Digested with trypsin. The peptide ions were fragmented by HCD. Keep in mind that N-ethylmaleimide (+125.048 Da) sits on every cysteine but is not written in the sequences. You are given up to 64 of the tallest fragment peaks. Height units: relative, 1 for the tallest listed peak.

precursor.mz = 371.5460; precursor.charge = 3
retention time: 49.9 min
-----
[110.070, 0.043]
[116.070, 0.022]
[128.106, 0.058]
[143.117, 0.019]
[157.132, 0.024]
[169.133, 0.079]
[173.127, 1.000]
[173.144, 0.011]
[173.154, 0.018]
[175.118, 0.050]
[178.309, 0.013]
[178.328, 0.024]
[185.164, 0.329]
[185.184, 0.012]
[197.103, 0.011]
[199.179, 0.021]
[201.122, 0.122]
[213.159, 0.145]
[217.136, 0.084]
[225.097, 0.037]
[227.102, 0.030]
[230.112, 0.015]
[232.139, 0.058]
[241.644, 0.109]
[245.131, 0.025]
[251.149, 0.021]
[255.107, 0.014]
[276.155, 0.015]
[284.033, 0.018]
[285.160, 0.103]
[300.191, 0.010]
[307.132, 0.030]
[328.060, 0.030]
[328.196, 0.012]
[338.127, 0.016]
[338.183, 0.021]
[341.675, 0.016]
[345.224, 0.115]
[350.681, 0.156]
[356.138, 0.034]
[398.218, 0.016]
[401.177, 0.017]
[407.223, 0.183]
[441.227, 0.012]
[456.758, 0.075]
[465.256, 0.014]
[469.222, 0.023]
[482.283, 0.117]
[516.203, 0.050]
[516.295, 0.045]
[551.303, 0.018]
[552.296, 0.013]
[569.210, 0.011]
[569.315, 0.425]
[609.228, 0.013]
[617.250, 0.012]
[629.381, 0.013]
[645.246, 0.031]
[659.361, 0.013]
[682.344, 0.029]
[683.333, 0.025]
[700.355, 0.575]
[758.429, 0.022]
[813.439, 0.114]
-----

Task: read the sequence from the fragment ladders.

Precursor (3+) at m/z 371.5460: neutral mass 1111.616 Da.

Reading the y ions from the C-terminus, with water plus a proton (19.018) as the start:
y1 175.118: +156.100 = R
y2 232.139: +57.021 = G
y3 345.224: +113.085 = L/I
y4 482.283: +137.059 = H
y5 569.315: +87.032 = S
y6 700.355: +131.040 = M
y7 813.439: +113.084 = L/I
From the final y ion to the full peptide (MH+): 299.18 = a gap that this step does not resolve

Beginning at a proton (1.007), read the b ions from the N-terminus:
b2 201.122: +200.115 = possibly L/I + S, or T + V (order not shown)
b3 300.191: +99.069 = V

Result: <200.115>VLMSHLGR, incomplete where a mass is shown. L = Leu or Ile.

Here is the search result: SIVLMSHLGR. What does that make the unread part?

200.115 = SI (calculated 200.116)
Its calculated mass is 1111.617 Da, and the precursor gives 1111.616.

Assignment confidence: 0.99
Ions assigned: 173.127 [a2] | 700.355 [y6] | 569.315 [y5] | 185.164 [int IV-CO] | 407.223 [y7^2] | 350.681 [y6^2] | 213.159 [int IV] | 201.122 [b2] | 482.283 [y4] | 345.224 [y3] | 813.439 [y7] | 241.644 [y4^2] | 285.160 [y5^2] | 217.136 [int LM-CO] | 456.758 [y8^2] | 232.139 [y2] | 175.118 [y1] | 110.070 [imm(H)] | 225.097 [int SH] | 356.138 [int MSH] | 682.344 [y6-H2O] | 245.131 [int LM] | 683.333 [y6-NH3] | 469.222 [int LMSH] | 338.183 [int SHL] | 251.149 [int HL] | 551.303 [y5-H2O] | 398.218 [y7-H2O^2] | 341.675 [y6-H2O^2] | 338.127 [int MSH-H2O] | 276.155 [y5-H2O^2] | 465.256 [y4-NH3] | 328.196 [y3-NH3] | 197.103 [int SH-CO] | 300.191 [b3]